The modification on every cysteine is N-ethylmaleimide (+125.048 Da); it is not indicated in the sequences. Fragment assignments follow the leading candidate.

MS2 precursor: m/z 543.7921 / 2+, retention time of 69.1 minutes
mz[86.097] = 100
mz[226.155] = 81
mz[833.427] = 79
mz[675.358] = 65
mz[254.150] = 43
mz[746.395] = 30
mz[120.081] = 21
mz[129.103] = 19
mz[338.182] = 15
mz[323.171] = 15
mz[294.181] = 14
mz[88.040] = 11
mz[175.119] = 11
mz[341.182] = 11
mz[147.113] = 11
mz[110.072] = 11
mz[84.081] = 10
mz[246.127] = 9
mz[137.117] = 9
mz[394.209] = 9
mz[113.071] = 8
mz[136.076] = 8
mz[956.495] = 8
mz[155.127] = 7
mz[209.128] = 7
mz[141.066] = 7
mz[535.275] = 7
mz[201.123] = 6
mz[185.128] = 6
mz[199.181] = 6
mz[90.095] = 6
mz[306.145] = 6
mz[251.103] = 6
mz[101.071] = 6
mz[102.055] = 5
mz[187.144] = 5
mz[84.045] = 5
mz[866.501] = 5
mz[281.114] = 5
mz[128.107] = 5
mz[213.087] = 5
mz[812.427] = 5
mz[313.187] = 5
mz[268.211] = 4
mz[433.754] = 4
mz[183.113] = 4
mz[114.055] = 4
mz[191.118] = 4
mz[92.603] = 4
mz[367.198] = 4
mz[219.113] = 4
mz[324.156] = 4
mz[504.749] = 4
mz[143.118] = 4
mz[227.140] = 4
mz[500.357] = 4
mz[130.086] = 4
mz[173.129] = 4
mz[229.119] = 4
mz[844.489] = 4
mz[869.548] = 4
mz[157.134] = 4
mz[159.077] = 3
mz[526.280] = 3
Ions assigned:
y1+	175.119
y5+	675.358
y5++	338.182
y6+	746.395
y7+	833.427
b1+	141.066
b2+	254.150
b3+	341.182
b3-H2O+	323.171
b3-NH3+	324.156
b4-H2O+	394.209
a1+	113.071
a2+	226.155
a3+	313.187
precursor-NH3++	535.275
internal SA	159.077
internal LS-CO	173.129
internal LS-H2O	183.113
internal LS	201.123
immonium Q-NH3	84.045
immonium L/I	86.097
immonium Q	101.071
immonium F	120.081
Match: [Delta:H(2)C(2)]-NLSAPQQFR
Confidence: 85%
Runners-up: -
Mods: an acetaldehyde adduct on the N-terminus
Calculated mass: 1085.5618 Da
Share of listed intensity explained: 68%
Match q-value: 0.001
From protein: Inositol-3-phosphate synthase (Inos, O97477)
Organism: Drosophila melanogaster

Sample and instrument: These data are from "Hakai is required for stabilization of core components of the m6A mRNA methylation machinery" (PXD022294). The sample was obtained from Drosophila melanogaster. Sample details: strain: S2R+; material: cells; silac mix: Hakai knockdown (heavy) vs lacZ control knockdown (light), forward. The protease used was trypsin. Measured on Q Exactive Plus (HCD).